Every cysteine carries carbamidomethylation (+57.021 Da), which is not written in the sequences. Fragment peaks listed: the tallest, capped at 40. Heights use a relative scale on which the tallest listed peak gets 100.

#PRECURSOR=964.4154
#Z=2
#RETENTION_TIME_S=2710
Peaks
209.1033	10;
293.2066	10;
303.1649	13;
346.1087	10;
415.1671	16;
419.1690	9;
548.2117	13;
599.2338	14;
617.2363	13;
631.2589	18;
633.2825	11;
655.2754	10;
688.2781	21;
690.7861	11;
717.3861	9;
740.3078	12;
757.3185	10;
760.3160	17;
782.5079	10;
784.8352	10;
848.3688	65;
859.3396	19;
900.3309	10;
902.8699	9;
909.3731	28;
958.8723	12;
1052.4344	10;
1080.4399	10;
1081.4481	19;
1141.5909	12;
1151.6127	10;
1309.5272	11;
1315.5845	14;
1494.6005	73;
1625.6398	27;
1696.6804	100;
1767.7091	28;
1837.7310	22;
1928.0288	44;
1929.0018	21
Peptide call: ISSSEEFEGNPMADMAAAA (confidence 70%)
Assignments: {"303.1649": "y(4)", "617.2363": "internal PMADMA", "848.3688": "y(9)", "909.3731": "b(8)", "1080.4399": "b(10)", "1494.6005": "b(14)", "1625.6398": "b(15)", "1696.6804": "b(16)", "1767.7091": "b(17)"}

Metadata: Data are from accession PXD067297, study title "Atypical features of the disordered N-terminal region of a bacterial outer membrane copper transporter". Organism(s): Caulobacter vibrioides NA1000. Conditions of this sample: strain: NA1000; medium: PYE. Proteolysis was carried out with trypsin. Acquisition was done on timsTOF Pro.